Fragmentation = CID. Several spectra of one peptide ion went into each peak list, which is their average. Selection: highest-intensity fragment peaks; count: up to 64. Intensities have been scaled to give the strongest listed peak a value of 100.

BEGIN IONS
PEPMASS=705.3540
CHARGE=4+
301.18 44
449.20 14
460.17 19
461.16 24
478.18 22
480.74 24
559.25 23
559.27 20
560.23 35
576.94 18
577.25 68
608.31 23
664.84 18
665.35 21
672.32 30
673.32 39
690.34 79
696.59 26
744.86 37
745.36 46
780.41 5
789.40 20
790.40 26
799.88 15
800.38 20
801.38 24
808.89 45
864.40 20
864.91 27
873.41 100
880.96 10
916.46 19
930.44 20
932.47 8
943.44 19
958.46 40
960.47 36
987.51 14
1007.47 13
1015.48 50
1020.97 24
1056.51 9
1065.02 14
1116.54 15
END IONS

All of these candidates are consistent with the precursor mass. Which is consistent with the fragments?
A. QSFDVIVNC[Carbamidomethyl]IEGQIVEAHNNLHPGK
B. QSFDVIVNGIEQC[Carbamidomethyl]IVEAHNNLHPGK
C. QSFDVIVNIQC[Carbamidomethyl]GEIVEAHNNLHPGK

QSFDVIVNGIEQC[Carbamidomethyl]IVEAHNNLHPGK (B). A count of matched b and y ions gives 14 for A, 17 for B and 14 for C.

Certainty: 0.99
Peak annotations: 301.18 y3, 449.20 int(SFDV), 460.17 b4-18, 461.16 b4-17, 478.18 b4, 559.25 b5-18, 560.23 b5-17, 577.25 b5, 608.31 y11^2+, 664.84 y12^2+, 665.35 y12^2+ isotope, 672.32 b6-18, 673.32 y24^4+, 690.34 b6, 744.86 y13^2+, 745.36 y13^2+ isotope, 789.40 b7, 799.88 y14-18^2+, 800.38 y14-17^2+, 808.89 y14^2+, 864.40 y15-18^2+, 864.91 y15-17^2+, 873.41 y15^2+, 916.46 y8, 932.47 a9, 943.44 b9-17, 958.46 y17^2+, 960.47 b9, 987.51 y9, 1015.48 y18^2+, 1056.51 b10-17, 1065.02 y19^2+, 1116.54 y10